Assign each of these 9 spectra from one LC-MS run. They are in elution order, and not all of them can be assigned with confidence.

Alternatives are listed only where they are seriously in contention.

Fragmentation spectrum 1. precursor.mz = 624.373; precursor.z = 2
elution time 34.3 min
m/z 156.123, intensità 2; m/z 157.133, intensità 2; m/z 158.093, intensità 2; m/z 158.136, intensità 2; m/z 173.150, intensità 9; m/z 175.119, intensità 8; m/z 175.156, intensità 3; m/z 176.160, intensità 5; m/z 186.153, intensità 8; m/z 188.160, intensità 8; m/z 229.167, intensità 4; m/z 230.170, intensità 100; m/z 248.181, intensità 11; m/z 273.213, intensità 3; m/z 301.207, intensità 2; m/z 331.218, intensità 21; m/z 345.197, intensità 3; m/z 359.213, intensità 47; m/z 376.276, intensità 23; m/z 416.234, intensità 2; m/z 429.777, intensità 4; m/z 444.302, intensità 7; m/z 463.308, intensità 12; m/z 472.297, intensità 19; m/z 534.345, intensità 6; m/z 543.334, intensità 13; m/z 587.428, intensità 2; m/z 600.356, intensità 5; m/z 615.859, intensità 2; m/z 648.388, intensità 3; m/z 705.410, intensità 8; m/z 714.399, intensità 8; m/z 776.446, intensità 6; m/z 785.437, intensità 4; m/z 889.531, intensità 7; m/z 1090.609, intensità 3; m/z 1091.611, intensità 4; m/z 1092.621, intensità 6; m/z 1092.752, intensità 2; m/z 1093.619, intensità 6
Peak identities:
376.276	y1 +K(tmt)
534.345	y3 +SA
648.388	y4 +N
776.446	y5 +Q
889.531	y6 +I
359.213	b1 +(tmt)-E
472.297	b2 +I
600.356	b3 +Q
714.399	b4 +N
331.218	a1
444.302	a2
615.859	precursor-NH3 2+
230.170	whole tag
Peptide call: (tmt)-EIQNSAK(tmt) - 20% or (tmt)-EQINSAK(tmt) - 5%
The order of two neighbouring residues is in doubt.

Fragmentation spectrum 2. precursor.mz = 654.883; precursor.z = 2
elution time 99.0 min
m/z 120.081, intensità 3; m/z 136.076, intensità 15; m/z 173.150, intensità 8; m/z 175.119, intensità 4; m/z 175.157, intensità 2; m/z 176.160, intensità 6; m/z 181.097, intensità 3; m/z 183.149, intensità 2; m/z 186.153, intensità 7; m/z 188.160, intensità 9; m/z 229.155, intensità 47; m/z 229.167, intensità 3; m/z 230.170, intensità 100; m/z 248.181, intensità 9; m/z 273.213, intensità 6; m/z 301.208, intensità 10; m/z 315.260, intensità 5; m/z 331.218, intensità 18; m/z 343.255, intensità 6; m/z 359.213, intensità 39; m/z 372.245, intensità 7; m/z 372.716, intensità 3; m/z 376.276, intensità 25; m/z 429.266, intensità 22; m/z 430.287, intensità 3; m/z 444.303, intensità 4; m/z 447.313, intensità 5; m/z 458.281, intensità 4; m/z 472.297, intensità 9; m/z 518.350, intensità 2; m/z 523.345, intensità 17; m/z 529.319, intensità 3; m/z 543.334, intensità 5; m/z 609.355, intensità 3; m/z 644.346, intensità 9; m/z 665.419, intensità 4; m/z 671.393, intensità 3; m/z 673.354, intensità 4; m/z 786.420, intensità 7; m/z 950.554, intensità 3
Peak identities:
376.276	y1 +K(tmt)
447.313	y2 +A
518.350	y3 +A
665.419	y4 +F
950.554	y7 +VAD
359.213	b1 +(tmt)-E
458.281	b2 +V
529.319	b3 +A
644.346	b4 +D
331.218	a1
430.287	a2
120.081	imm. F
230.170	whole tag
Peptide call: (tmt)-EVADFAAK(tmt) - 95%
Mods: a TMT 6/10/11-plex tag on the N-terminus and a TMT 6/10/11-plex tag on K8
Molecular formula: C54[13C]8H99N11[15N]2O17
Calculated mass: 1307.7491 Da

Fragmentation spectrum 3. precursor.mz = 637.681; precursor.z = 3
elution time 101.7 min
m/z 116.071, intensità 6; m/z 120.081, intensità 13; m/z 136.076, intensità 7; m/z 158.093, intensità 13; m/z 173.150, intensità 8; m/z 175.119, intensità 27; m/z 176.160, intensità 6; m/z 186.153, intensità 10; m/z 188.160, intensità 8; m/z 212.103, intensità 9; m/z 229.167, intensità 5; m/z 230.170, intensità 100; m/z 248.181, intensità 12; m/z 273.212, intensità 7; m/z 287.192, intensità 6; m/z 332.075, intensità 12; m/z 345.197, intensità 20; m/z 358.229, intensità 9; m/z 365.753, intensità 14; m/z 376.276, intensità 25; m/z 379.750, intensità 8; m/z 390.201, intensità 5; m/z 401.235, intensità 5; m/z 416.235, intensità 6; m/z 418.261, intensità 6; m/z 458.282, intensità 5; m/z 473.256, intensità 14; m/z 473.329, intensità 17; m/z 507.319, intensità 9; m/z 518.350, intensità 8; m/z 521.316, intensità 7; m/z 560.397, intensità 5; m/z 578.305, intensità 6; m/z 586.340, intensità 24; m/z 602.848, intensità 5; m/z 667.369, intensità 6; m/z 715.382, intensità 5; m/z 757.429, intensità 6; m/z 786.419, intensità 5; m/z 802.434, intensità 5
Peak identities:
175.119	y1 +R
578.305	y4 +FQQ
287.192	b1 +(tmt)-G
401.235	b2 +N
379.750	b3 2+ +K(tmt)
521.316	b5 2+ +PW
602.848	b6 2+ +Y
667.369	b7 2+ +E
158.093	y1-NH3
120.081	imm. F
136.076	imm. Y
230.170	whole tag
Peptide call: (tmt)-GNK(tmt)PWYEFQQR - 85%
Mods: a TMT 6/10/11-plex tag on the N-terminus and a TMT 6/10/11-plex tag on K3
Molecular formula: C83[13C]8H133N21[15N]2O22
Calculated mass: 1910.0205 Da

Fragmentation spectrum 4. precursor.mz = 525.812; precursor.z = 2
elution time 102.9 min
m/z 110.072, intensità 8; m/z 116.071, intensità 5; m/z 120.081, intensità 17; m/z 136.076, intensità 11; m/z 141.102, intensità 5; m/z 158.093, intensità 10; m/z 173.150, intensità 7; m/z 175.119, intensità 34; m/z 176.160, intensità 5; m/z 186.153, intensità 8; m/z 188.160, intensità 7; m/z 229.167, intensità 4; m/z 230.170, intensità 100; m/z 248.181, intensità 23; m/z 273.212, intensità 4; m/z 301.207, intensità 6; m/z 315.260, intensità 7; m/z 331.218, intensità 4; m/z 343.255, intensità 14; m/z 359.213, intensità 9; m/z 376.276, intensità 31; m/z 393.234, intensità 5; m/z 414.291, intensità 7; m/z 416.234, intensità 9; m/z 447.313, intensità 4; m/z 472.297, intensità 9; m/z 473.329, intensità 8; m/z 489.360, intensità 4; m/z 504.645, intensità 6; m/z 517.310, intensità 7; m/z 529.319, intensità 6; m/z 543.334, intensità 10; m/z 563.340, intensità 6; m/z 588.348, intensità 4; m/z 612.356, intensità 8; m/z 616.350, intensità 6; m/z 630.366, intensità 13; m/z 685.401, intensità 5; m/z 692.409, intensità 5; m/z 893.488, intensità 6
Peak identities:
175.119	y1 +R
692.409	y6
359.213	b1 +(tmt)-E
416.234	b2 +G
529.319	b3 +L
630.366	b4 +T
158.093	y1-NH3
612.356	b4-H2O
331.218	a1
120.081	imm. F
230.170	whole tag
Peptide call: (tmt)-EGLTVFR - 55% or (tmt)-ELASFVR - 5%
More than one peptide fits the precursor and some of the fragments.

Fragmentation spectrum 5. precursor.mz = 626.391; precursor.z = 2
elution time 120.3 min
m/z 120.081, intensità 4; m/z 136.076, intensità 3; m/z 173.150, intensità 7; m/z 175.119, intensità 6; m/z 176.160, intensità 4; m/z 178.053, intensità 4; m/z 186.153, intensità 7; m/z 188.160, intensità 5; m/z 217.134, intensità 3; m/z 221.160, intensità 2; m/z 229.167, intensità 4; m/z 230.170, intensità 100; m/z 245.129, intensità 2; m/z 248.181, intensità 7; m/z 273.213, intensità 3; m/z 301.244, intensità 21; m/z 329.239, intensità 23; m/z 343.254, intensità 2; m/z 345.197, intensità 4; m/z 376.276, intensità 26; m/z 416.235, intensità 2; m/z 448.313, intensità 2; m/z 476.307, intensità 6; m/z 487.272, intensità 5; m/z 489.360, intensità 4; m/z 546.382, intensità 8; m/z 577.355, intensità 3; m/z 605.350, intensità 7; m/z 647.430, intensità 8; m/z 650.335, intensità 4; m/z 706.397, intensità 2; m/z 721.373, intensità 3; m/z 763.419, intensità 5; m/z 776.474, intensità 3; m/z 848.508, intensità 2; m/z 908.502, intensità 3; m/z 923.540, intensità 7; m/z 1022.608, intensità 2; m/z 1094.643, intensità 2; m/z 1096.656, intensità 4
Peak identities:
376.276	y1 +K(tmt)
489.360	y2 +I
546.382	y3 +G
776.474	y5 +TE
923.540	y6 +F
329.239	b1 +(tmt)-V
476.307	b2 +F
577.355	b3 +T
706.397	b4 +E
763.419	b5 +G
301.244	a1
448.313	a2
120.081	imm. F
230.170	whole tag
Peptide call: (tmt)-VFTEGIK(tmt) - 40% or (tmt)-FVTEGIK(tmt) - 30%
The order of two neighbouring residues is in doubt.

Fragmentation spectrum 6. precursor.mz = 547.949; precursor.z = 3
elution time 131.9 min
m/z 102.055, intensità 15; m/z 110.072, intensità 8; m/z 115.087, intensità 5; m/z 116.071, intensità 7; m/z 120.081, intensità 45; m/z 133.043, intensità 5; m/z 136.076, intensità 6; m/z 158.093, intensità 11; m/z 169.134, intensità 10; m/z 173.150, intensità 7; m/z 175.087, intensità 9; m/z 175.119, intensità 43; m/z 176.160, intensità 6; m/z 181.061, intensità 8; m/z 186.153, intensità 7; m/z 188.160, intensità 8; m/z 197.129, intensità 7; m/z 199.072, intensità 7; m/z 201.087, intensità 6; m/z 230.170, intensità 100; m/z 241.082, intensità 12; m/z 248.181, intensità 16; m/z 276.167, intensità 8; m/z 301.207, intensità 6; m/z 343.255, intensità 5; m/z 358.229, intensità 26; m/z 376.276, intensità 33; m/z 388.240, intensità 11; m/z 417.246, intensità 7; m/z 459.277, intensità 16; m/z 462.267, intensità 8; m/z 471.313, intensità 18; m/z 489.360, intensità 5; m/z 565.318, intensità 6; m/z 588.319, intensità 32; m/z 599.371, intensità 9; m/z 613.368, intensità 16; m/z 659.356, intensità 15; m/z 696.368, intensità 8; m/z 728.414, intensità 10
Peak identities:
175.119	y1 +R
462.267	y4 +SLS
696.368	y6 +FS
388.240	b2 +(tmt)-SA
459.277	b3 +A
588.319	b4 +E
659.356	b5 +A
158.093	y1-NH3
102.055	imm. E
120.081	imm. F
230.170	whole tag
Peptide call: (tmt)-SAAEAESAFSSLSR - 95%
Mods: a TMT 6/10/11-plex tag on the N-terminus
Molecular formula: C66[13C]4H113N18[15N]O26
Calculated mass: 1640.8209 Da

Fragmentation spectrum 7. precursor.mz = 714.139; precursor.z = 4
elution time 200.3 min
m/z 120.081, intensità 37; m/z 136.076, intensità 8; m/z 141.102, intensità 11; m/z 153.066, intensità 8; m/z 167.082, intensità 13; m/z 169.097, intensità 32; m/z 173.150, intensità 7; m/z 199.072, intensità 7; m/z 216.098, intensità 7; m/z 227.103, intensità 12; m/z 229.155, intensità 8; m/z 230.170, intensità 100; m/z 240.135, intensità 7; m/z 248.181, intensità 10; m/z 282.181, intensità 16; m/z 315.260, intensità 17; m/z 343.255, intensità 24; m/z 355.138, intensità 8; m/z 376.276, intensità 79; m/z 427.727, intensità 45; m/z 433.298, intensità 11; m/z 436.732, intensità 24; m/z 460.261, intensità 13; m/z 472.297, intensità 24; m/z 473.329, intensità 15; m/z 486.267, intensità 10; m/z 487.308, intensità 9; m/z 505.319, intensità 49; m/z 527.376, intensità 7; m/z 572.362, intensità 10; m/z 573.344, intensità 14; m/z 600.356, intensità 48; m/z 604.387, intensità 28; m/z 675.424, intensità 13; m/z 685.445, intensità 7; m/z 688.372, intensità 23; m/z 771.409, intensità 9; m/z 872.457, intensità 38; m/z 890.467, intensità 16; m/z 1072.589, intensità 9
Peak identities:
376.276	y1 +K(tmt)
505.319	y2 +E
604.387	y3 +V
675.424	y4 +A
460.261	b2 +(tmt)-ET
573.344	b3 +L
688.372	b4 +D
890.467	b6 +TT
487.308	y2-H2O
771.409	b5-H2O
872.457	b6-H2O
282.181	PAI internal
120.081	imm. F
230.170	whole tag
Peptide call: (tmt)-ETLDTTVASQPAIFVASM(ox)AAVEK(tmt) - 90%
Mods: a TMT 6/10/11-plex tag on the N-terminus, oxidation on M18 and a TMT 6/10/11-plex tag on K23
Molecular formula: C120[13C]8H211N27[15N]2O41S
Calculated mass: 2852.5247 Da

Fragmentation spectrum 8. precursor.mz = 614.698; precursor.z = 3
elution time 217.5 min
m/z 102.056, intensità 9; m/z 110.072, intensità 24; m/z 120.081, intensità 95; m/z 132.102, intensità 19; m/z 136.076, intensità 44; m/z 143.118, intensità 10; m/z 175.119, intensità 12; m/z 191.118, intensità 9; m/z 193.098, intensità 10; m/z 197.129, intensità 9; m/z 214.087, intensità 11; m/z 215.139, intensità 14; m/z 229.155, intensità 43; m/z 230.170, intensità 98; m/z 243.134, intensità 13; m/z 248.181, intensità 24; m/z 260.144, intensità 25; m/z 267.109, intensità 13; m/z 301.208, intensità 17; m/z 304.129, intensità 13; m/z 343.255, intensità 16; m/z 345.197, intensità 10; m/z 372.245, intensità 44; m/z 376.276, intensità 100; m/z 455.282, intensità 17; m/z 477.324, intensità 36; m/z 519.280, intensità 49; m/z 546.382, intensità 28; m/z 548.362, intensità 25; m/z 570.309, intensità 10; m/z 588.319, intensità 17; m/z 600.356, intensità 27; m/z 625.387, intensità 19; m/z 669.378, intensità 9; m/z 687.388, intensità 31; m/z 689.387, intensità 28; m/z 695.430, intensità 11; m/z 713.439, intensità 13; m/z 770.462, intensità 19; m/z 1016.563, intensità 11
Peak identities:
376.276	y1 +K(tmt)
477.324	y2 +T
548.362	y3 +A
695.430	y4 +F
455.282	y6 2+ +TL
343.255	b1 +(tmt)-L
600.356	b3 +QE
713.439	b4 +L
770.462	b5 +G
1016.563	b7-H2O
197.129	TL-H2O internal
215.139	TL internal
243.134	EL internal
102.056	imm. E
120.081	imm. F
136.076	imm. Y
230.170	whole tag
Peptide call: (tmt)-LQELGYTLFATK(tmt) - 99%
Mods: a TMT 6/10/11-plex tag on the N-terminus and a TMT 6/10/11-plex tag on K12
Molecular formula: C81[13C]8H142N16[15N]2O23
Calculated mass: 1841.0704 Da

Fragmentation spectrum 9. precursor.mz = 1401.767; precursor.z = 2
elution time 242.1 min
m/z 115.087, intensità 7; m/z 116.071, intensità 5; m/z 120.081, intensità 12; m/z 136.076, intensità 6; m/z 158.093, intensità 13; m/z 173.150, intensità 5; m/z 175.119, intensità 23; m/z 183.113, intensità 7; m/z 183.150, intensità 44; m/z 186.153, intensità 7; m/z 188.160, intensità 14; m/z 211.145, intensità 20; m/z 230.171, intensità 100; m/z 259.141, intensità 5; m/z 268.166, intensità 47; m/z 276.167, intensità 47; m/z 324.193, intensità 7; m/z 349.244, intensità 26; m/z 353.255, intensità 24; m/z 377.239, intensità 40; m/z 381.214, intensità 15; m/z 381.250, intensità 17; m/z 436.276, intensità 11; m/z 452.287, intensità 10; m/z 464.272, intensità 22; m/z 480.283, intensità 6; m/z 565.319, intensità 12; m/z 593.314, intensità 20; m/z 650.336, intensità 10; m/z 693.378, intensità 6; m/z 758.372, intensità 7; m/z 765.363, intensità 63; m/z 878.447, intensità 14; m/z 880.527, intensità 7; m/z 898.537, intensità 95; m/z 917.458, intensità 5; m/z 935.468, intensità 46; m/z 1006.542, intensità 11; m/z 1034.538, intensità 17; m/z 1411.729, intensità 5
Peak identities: nothing assigned
Peptide call: unknown

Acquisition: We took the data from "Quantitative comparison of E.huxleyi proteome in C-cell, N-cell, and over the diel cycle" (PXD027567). Taxon: Emiliania huxleyi. Protease for the digest: trypsin. MS2 spectra: HCD, acquired on Q Exactive HF.